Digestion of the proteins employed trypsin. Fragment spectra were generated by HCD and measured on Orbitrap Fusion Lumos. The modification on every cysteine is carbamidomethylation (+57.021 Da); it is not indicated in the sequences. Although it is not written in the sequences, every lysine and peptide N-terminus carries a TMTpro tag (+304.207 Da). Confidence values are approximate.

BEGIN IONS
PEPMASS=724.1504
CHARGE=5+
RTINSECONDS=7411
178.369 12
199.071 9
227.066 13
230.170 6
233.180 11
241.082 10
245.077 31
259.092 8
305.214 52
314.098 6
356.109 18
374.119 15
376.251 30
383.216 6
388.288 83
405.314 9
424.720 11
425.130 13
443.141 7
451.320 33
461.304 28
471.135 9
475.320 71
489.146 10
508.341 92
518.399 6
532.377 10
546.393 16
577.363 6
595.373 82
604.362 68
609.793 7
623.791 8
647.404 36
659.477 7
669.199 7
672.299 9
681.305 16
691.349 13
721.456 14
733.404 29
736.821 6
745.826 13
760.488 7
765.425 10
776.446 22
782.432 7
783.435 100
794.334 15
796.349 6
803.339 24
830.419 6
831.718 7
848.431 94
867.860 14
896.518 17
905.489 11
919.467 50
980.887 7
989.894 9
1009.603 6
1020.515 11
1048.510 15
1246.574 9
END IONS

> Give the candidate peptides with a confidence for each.
AVEEDAES(ph)EDEDEEDVKLLGMSGK
Conf.: 99%
Not ruled out: none found

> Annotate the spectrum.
{"internal ED-18": 227.07, "internal EE-18": 241.08, "internal ED": 245.08, "internal EE": 259.09, "cleaved tag": 305.21, "internal EED-18": 356.11, "internal EED": 374.12, "b1": 376.25, "y5-18(2+)": 383.22, "y1": 451.32, "b2": 475.32, "internal EDED": 489.15, "y2": 508.34, "internal KL-28": 518.40, "internal VK": 532.38, "internal KL": 546.39, "y3-18": 577.36, "y3": 595.37, "b3": 604.36, "internal DVK": 647.40, "internal KLL": 659.48, "y8(2+)": 721.46, "b4": 733.40, "internal DVKL": 760.49, "y5-18": 765.43, "internal EDVK": 776.45, "y5": 783.44, "b5-18": 830.42, "b5": 848.43, "y6": 896.52, "b6": 919.47, "y7": 1009.60, "a7": 1020.52, "b7": 1048.51, "b9-98": 1246.57}